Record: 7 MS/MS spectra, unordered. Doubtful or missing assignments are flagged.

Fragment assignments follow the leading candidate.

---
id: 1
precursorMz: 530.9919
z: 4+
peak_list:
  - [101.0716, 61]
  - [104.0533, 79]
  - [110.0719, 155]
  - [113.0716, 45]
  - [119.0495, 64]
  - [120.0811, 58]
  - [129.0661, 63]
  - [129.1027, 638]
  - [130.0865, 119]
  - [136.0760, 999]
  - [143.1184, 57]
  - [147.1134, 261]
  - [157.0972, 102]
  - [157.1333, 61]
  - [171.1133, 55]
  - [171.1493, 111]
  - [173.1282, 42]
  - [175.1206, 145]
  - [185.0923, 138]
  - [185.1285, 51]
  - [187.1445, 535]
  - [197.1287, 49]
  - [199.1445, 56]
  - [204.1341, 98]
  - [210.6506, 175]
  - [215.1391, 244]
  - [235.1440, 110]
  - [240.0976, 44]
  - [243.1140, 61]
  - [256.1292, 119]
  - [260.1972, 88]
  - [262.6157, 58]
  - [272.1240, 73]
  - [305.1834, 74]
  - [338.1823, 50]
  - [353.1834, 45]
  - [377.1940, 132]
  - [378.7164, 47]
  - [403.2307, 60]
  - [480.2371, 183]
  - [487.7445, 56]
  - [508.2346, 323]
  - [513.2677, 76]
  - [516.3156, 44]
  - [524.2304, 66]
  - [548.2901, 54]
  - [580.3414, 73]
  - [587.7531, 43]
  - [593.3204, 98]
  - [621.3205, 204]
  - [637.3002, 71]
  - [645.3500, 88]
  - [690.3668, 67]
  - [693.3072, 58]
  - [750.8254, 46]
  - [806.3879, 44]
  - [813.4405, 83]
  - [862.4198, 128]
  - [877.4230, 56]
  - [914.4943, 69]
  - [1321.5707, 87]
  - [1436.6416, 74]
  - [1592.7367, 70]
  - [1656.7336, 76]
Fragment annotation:
147.11 → y1
750.83 → y13^2
377.19 → b3
508.23 → b4
621.32 → b5
129.10 → y1-18
130.09 → y1-17
1436.64 → y13-64
480.24 → a4
593.32 → a5
104.05 → immonium M
136.08 → immonium Y
Top hit: RYGMIYVDRDNEGNGSM[+15.9949]K - uncertain

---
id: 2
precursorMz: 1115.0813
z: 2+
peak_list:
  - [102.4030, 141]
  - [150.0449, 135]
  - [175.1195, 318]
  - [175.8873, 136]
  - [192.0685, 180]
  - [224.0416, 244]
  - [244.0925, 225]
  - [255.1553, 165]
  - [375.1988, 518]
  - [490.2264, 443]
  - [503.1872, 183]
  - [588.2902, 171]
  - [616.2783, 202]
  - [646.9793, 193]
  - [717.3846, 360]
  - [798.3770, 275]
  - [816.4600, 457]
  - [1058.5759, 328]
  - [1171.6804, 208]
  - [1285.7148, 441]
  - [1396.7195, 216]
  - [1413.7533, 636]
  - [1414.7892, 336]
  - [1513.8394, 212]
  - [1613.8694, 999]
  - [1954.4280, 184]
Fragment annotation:
175.12 → y1
375.20 → y3
490.23 → y4
717.38 → y6
816.46 → y7
1058.58 → y9
1171.68 → y10
1285.71 → y11
1413.75 → y12
1613.87 → y14
503.19 → b5
616.28 → b6
1396.72 → y12-17
798.38 → b8-18
244.09 → GGE internal
Top hit: MGGEQITVQNLEIVKVDAER - secure

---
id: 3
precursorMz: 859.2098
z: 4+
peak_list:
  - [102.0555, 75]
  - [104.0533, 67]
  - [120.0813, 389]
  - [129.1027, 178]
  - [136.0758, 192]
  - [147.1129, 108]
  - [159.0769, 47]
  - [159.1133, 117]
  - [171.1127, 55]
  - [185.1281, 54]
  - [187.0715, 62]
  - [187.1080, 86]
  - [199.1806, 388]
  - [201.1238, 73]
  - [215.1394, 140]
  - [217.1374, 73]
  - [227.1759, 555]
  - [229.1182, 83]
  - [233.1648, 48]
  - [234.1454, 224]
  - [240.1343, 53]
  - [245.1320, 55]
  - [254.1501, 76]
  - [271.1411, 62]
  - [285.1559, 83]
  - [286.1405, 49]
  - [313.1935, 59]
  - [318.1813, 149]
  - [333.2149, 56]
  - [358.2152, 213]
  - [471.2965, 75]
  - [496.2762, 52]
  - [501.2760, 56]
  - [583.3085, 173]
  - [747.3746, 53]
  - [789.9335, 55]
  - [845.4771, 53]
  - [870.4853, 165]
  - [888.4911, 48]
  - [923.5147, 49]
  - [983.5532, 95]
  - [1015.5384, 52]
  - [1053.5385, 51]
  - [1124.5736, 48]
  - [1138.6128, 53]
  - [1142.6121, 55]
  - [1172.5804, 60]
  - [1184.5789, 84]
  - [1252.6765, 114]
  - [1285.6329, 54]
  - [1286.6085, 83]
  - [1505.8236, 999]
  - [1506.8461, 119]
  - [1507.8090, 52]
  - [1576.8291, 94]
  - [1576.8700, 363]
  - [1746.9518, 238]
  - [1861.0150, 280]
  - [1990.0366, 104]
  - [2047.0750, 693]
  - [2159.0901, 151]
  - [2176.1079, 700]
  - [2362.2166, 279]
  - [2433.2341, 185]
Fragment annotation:
147.11 → y1
234.15 → y2
333.21 → y3
496.28 → y4
583.31 → y5
1053.54 → y9
1124.57 → y10
1252.68 → y11
1505.82 → y14
1576.87 → y15
845.48 → y16^2
1746.95 → y17
1861.02 → y18
1990.04 → y19
2047.08 → y20
2176.11 → y21
2362.22 → y23
2433.23 → y24
227.18 → b2
358.22 → b3
471.30 → b4
888.49 → b9
129.10 → y1-18
1015.54 → y20-17^2
2159.09 → y21-17
870.49 → b9-18
983.55 → b10-18
199.18 → a2
159.08 → TG internal
159.11 → SV-28 internal
171.11 → GL internal
185.13 → IA internal
187.07 → EG internal
187.11 → SV internal
201.12 → LS internal
215.14 → LT internal
217.14 → LM-28 internal
229.12 → VE internal
245.13 → LM internal
254.15 → PGV internal
285.16 → NGL internal
286.14 → VEG internal
102.06 → immonium E
104.05 → immonium M
136.08 → immonium Y
Top hit: LLMLTTGGTIASVEGENGLAPGVKADELLSYVSK - secure

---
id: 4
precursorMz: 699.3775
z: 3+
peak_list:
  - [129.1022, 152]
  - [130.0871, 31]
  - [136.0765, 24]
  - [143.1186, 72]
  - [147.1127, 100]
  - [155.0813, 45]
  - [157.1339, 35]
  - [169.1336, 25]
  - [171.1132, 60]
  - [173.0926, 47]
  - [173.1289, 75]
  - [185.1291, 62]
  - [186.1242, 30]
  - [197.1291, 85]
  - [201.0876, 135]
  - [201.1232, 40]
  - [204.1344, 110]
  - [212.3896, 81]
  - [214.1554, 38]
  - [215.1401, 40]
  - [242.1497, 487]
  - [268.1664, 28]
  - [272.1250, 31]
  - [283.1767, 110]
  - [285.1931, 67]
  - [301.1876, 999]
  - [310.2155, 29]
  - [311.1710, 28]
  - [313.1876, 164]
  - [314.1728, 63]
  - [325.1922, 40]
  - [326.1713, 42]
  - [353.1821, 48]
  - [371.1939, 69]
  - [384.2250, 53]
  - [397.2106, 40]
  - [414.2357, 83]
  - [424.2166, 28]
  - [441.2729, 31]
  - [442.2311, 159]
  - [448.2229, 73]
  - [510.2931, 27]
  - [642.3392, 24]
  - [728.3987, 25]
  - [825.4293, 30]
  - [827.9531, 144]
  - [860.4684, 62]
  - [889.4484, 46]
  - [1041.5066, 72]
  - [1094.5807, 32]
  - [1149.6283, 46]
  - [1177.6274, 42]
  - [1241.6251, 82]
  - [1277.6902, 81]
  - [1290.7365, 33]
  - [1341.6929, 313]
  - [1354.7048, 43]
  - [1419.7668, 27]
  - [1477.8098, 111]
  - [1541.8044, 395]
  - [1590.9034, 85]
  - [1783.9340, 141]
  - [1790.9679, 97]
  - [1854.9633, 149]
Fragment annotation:
147.11 → y1
204.13 → y2
301.19 → y3
448.22 → y4
889.45 → y9
1341.69 → y13
1541.80 → y15
827.95 → y16^2
1783.93 → y17
1854.96 → y18
242.15 → b3
313.19 → b4
442.23 → b5
642.34 → b7
129.10 → y1-18
130.09 → y1-17
186.12 → y2-18
283.18 → y3-18
384.23 → y4-64
728.40 → y8-64
1277.69 → y13-64
1477.81 → y15-64
1590.90 → y16-64
1790.97 → y18-64
424.22 → b5-18
214.16 → a3
285.19 → a4
414.24 → a5
143.12 → GL-28 internal
155.08 → PG internal
157.13 → LA-28 internal
171.11 → GL internal
173.09 → AE-28 internal
173.13 → IS-28 internal
185.13 → LA internal
201.09 → AE internal
201.12 → IS internal
314.17 → LAE internal
371.19 → GLAE internal
Top hit: AGLAEISLPARQPGSSIM[+15.9949]PGK - secure

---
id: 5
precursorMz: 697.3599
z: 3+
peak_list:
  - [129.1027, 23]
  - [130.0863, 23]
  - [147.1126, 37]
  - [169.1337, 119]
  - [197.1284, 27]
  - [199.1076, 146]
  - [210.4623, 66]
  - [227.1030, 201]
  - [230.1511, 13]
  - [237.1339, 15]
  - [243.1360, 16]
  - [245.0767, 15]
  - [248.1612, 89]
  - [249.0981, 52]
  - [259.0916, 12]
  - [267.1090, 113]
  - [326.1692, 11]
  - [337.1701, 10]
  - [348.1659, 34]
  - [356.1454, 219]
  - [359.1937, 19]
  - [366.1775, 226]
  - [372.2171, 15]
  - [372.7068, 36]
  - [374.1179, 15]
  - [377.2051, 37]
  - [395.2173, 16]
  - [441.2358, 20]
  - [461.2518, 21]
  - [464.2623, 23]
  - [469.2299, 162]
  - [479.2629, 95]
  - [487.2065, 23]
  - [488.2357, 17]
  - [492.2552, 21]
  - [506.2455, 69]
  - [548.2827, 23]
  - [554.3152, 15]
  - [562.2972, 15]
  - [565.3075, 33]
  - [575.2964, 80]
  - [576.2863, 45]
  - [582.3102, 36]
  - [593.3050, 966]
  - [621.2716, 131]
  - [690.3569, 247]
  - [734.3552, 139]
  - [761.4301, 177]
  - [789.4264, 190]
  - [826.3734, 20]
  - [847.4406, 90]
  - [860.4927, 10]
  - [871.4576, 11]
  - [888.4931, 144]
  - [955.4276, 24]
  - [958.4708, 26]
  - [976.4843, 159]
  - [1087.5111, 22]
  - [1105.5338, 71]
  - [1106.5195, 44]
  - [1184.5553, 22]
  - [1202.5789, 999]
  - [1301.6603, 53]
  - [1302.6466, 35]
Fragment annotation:
147.11 → y1
248.16 → y2
377.21 → y3
506.25 → y4
621.27 → y5
734.36 → y6
847.44 → y7
976.48 → y8
1105.53 → y9
1202.58 → y10
1301.66 → y11
267.11 → b2
366.18 → b3
479.26 → b4
593.31 → b5
690.36 → b6
789.43 → b7
395.22 → b7^2
888.49 → b8
129.10 → y1-18
130.09 → y1-17
230.15 → y2-18
359.19 → y3-18
488.24 → y4-18
958.47 → y8-18
1087.51 → y9-18
249.10 → b2-18
348.17 → b3-18
461.25 → b4-18
575.30 → b5-18
337.17 → b6-17^2
565.31 → a5
761.43 → a7
169.13 → PV-28 internal
197.13 → PV internal
199.11 → PE-28 internal
227.10 → PE internal
237.13 → HV internal
243.14 → EL internal
245.08 → DE internal
259.09 → EE internal
326.17 → VPE internal
356.15 → PEE internal
374.12 → DEE internal
464.26 → HVIN internal
469.23 → PEEL internal
487.21 → IDEE internal
582.31 → PEELI internal
Top hit: EHVINPVVPEELIDEETK - secure

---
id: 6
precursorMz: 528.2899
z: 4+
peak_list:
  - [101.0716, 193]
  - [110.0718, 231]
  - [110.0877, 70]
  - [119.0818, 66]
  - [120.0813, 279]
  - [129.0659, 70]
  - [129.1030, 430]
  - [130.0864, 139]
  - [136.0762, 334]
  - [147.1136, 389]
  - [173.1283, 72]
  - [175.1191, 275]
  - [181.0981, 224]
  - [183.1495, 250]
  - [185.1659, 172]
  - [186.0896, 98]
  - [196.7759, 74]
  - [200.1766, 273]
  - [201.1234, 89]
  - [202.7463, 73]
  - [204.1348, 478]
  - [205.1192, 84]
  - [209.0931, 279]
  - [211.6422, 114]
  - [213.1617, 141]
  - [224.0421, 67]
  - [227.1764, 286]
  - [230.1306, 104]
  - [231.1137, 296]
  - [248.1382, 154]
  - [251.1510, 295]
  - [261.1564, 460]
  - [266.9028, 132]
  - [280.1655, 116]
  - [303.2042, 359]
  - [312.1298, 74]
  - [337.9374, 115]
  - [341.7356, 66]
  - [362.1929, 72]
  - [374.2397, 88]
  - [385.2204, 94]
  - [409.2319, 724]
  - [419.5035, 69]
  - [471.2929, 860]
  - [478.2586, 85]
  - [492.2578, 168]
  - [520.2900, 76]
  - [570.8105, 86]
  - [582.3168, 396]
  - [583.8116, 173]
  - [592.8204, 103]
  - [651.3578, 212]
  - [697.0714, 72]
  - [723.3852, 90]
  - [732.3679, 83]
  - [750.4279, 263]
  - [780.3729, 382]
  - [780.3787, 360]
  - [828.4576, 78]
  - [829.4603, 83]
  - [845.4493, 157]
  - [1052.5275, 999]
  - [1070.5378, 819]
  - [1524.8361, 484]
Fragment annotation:
147.11 → y1
204.13 → y2
261.16 → y3
374.24 → y4
471.29 → y5
828.46 → y8
251.15 → b2
723.39 → b7
492.26 → b9^2
1070.54 → b10
129.10 → y1-18
130.09 → y1-17
1052.53 → b10-18
173.13 → SL-28 internal
185.17 → LV-28 internal
201.12 → SL internal
213.16 → LV internal
101.07 → immonium Q
110.07 → immonium H
136.08 → immonium Y
829.46 → y8 M+1
Top hit: LHARSTGPYSLVTQQPLGGK - secure

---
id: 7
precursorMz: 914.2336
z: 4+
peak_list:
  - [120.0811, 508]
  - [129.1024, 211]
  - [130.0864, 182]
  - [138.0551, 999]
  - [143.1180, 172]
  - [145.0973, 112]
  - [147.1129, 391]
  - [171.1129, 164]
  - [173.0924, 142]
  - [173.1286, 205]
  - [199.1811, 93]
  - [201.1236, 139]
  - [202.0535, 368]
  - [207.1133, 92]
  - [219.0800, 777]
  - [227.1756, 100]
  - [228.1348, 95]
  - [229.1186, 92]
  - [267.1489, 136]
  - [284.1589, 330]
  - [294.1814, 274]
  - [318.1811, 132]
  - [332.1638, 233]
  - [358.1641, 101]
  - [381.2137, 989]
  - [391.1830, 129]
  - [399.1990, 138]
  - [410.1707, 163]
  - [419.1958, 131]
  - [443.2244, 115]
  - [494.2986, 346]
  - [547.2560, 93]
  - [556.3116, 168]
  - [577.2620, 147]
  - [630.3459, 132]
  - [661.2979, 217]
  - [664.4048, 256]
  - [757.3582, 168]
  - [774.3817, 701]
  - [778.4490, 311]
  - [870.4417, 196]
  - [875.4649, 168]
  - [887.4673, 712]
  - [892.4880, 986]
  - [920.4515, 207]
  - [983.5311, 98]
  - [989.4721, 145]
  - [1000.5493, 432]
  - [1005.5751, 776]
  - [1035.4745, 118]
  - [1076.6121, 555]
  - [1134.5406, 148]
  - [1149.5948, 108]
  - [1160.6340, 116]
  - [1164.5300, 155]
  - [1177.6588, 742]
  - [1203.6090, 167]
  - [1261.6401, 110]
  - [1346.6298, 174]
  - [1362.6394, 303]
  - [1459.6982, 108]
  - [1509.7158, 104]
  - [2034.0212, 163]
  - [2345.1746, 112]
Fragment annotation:
147.11 → y1
294.18 → y2
381.21 → y3
494.30 → y4
664.40 → y6
778.45 → y7
892.49 → y8
1005.58 → y9
1076.61 → y10
1177.66 → y11
219.08 → b2
332.16 → b3
419.20 → b4
547.26 → b6
661.30 → b7
774.38 → b8
887.47 → b9
1000.55 → b10
129.10 → y1-18
130.09 → y1-17
875.46 → y8-17
1160.63 → y11-17
757.36 → b8-17
870.44 → b9-17
983.53 → b10-17
143.12 → GL-28 internal
145.10 → TA-28 internal
171.11 → GL internal
173.09 → TA internal
173.13 → LS-28 internal
199.18 → IL-28 internal
201.12 → LS internal
227.18 → IL internal
228.13 → NI internal
229.12 → LD internal
358.16 → LDE internal
399.20 → LNNG internal
120.08 → immonium F
Top hit: AM[+15.9949]LSGANILILDEPTNHLDLESITALNNGLISFK - secure

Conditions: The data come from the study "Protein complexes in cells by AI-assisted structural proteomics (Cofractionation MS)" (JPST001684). Organism: Bacillus subtilis subsp. subtilis str. 168. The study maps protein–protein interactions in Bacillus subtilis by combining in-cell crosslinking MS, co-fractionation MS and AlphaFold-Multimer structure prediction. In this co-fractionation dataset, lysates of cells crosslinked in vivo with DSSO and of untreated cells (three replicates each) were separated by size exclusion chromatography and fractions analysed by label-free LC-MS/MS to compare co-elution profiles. The sample was digested using trypsin. Instrument = Q Exactive.